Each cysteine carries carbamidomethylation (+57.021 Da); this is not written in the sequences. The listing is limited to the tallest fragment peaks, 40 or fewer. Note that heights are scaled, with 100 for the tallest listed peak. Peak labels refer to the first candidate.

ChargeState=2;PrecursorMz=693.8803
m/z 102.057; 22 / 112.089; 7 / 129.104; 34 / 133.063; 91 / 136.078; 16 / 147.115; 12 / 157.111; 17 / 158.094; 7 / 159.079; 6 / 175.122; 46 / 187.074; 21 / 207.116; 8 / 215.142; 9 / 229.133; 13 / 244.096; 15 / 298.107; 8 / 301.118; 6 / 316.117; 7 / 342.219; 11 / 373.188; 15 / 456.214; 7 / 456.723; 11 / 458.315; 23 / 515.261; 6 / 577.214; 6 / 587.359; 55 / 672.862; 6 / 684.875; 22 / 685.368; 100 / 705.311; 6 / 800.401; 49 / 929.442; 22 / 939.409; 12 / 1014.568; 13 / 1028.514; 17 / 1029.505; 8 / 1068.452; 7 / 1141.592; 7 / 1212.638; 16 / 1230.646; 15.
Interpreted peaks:
- immonium E, 102.057
- immonium R-17, 112.089
- y1-18, 157.111
- y1-17, 158.094
- int(AD-28), 159.079
- y1, 175.122
- int(AD), 187.074
- y2-17, 229.133
- int(ADE-18), 298.107
- int(ADE), 316.117
- y3-17, 342.219
- b3, 373.188
- y4, 458.315
- b5, 515.261
- y5, 587.359
- p-18(2+), 684.875
- b7, 685.368
- b8, 800.401
- b9, 929.442
- y10, 1014.568
- b10, 1028.514
- b11, 1141.592
- b12, 1212.638
- y12, 1230.646
Putative IDs:
* RSEAAVADEVLAR (confidence 0.99)
Intensity explained: 67%
Cleavages seen: 9 of 12
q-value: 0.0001
Protein's organism: Carnobacterium maltaromaticum
Order taken from the database: S2-E3, V6-A7

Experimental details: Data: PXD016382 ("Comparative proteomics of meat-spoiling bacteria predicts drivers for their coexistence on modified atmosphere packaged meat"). Conditions of this sample: material: bacterial cells; medium: meat simulation medium; time: exponential growth phase. The protease used was trypsin. Instrument: Q Exactive HF-X; fragmentation: HCD.